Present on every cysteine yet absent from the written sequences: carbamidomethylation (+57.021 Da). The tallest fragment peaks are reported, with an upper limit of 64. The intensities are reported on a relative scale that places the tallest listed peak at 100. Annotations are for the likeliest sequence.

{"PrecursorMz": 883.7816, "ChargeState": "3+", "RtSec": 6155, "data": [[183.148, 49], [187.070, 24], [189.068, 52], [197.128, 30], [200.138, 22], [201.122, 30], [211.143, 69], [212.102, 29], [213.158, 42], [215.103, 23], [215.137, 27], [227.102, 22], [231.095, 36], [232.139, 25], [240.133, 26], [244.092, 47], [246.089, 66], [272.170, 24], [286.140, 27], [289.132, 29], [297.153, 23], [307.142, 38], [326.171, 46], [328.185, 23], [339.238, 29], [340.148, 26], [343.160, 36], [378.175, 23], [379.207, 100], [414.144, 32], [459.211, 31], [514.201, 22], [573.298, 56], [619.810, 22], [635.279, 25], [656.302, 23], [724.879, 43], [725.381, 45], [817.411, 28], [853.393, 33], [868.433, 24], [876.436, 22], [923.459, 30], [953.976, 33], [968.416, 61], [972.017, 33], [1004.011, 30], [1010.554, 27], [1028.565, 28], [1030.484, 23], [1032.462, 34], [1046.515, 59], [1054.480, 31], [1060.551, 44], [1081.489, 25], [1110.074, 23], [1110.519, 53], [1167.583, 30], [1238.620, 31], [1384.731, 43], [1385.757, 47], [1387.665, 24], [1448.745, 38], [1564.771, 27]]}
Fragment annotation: 379.21 = y3+, 246.09 = b3+, 1046.52 = y10-CH4SO+, 1110.52 = y10+, 189.07 = b2+, 244.09 = internal-GAD, 326.17 = internal-IDP, 725.38 = y13++ 13C, 724.88 = y13++, 1448.75 = y13+, 343.16 = internal-GADV, 953.98 = y17++, 414.14 = b5-H2O+, 1238.62 = y11+, 339.24 = internal-PLK, 286.14 = internal-ADV, 328.19 = internal-DVI, 619.81 = y11++
Proposed sequence: GMGADVIVTEIDPLKGLEAVM[Oxidation]DGFR [90%]
Calculated monoisotopic mass: 2648.3190 Da; Error: +1.5 ppm; Bond coverage: 7 of 24; Organism: Nitrospira moscoviensis; Neutral mass: 2648.323 Da; Order not fixed by the main ion series: G1-M2, A4-V8, T9-D12, P13-L14, G16-D22, G23-R25

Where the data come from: organism=Nitrospira moscoviensis. Conditions of this sample: run type: fraction series; strain: M-1; genome: NZ_CP011801.1; material: cells; medium: NOB mineral salts medium with nitrite; setting: membrane bioreactor, steady state; extract: soluble protein fraction, high pH reversed-phase fractionated; fraction: high pH fraction 6. Peptides were generated by digestion with trypsin. Spectrometer: Q Exactive.